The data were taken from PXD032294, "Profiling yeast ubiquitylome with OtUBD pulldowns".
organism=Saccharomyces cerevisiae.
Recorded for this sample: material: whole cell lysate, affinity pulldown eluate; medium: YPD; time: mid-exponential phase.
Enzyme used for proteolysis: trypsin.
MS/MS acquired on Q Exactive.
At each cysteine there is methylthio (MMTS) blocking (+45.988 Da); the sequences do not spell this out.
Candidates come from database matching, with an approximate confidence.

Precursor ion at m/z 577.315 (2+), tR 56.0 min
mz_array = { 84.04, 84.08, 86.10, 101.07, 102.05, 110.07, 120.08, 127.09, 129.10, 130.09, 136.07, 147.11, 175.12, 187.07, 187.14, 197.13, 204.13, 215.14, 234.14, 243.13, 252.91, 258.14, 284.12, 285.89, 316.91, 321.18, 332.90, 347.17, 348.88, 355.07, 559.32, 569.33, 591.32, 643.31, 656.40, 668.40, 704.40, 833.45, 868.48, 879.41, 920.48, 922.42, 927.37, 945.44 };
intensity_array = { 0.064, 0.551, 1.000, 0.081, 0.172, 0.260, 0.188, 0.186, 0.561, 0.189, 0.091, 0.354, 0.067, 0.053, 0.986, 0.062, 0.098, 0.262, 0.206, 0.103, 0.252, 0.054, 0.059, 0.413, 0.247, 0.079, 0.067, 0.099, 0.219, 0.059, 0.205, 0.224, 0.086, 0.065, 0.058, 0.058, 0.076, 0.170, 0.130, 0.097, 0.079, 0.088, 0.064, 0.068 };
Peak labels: 84.04 imm E-18; 84.08 imm K-17; 86.10 imm L/I; 102.05 imm E; 129.10 y(1)-18; 130.09 y(1)-17; 136.07 imm Y; 147.11 y(1); 234.14 y(2); 321.18 y(3); 591.32 b(5); 704.40 b(6); 833.45 b(7); 920.48 b(8)
Peptide call: RLSAYLESSK
ID confidence: 99%
Runners-up: n/a
Modified residues: none
Formula: C50H84N14O17
Intensity explained: 43%
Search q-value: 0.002
From protein: Sterol esterase TGL1 (TGL1, P34163)
Species: Saccharomyces cerevisiae
Order not fixed by the main ion series: R1-Y5